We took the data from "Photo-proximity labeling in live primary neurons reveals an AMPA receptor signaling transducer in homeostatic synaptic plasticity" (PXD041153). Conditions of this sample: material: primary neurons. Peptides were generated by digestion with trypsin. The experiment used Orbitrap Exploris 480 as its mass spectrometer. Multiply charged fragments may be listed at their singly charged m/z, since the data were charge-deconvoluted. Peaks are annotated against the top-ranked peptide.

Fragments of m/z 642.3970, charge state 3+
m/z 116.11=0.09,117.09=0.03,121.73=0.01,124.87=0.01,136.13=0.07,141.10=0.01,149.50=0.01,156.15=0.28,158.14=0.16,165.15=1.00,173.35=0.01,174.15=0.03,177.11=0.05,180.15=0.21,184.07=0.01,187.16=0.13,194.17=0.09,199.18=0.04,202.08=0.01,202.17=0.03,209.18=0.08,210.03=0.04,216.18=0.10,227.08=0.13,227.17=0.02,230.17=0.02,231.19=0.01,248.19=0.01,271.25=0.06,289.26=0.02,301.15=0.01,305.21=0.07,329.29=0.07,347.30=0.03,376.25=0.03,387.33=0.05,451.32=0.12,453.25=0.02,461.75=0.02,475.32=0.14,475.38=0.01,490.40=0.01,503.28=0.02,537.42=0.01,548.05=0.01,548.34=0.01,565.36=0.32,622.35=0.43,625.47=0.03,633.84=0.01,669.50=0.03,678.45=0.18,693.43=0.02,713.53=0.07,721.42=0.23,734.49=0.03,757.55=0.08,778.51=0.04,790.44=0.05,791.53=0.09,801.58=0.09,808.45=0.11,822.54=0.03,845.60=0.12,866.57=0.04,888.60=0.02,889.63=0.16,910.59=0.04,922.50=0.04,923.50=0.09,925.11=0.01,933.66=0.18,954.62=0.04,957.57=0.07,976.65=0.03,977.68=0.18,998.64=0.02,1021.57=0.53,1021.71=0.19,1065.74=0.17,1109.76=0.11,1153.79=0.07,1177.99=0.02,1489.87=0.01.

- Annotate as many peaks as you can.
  {"y1": 451.32, "y2": 565.36, "y3": 678.45, "y4": 791.53, "b1": 376.25, "b2": 475.32, "b3": 622.35, "b4": 721.42, "b5": 808.45, "b6": 922.50, "b7": 1021.57, "y2-NH3": 548.34, "b5-H2O": 790.44, "b7-CH4SO": 957.57, "a4": 693.43, "int(VSN)": 301.15, "intact tag": 305.21}

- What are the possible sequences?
  - [TMTpro]-AVM[Oxidation]VSNVLLINK[TMTpro] (99%)